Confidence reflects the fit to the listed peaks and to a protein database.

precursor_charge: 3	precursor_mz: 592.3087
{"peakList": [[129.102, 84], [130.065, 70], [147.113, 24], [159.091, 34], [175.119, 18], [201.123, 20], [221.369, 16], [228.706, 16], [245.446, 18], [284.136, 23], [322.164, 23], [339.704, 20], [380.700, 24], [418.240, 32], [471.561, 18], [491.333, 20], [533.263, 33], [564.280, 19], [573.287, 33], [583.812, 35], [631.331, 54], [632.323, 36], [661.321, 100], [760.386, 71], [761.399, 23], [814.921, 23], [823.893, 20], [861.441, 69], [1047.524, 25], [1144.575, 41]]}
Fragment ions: y1 (147.113), y3 (418.240), y4 (533.263), y5 (661.321), y6 (760.386), y6^2 (380.700), y7 (861.441), y8 (1047.524), y9 (1144.575), b6 (631.331), b14^2 (814.921), y1-18 (129.102), y5-18^2 (322.164), y9-17^2 (564.280), int. TV (201.123), imm(W) (159.091)
Likeliest peptide: KTVNSTPWTVQDDRK, probability 0.99
Calculated monoisotopic mass: 1773.9010 Da
Source protein: FH2 domain-containing protein (CELE_Y55F3AM.13, Q9N362)
Protein positions: 151-165
Species: Caenorhabditis elegans
Neutral mass: 1773.904 Da
Order not fixed by the main ion series: K1-T6, D13-R14

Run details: The sample under study is from Caenorhabditis elegans. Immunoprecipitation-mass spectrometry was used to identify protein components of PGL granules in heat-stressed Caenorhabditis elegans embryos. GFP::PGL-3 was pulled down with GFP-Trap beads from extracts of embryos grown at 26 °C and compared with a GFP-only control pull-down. Proteolysis was carried out with trypsin. Run on Orbitrap Exploris 480, fragmented with HCD.